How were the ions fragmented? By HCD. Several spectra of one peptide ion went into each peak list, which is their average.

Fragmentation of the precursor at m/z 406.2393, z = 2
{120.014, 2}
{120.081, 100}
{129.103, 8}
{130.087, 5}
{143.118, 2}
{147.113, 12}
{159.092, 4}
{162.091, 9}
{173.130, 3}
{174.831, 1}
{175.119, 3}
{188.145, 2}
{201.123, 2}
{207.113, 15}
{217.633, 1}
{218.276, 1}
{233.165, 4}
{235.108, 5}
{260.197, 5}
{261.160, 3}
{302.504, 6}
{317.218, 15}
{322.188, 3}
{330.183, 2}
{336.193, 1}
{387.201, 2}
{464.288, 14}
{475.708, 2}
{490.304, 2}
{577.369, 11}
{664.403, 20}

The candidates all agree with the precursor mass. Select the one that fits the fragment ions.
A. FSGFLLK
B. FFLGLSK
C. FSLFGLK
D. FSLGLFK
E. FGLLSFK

C fits best.

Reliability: confident, 99%
Annotated peaks:
mz,ion
120.08,immonium F
129.10,y1-H2O+
130.09,y1-NH3+
147.11,y1+
173.13,internal SL-CO
201.12,internal SL
207.11,a2+
233.17,internal LF-CO
235.11,b2+
260.20,y2+
261.16,internal LF
317.22,y3+
330.18,b3-H2O+
464.29,y4+
577.37,y5+
664.40,y6+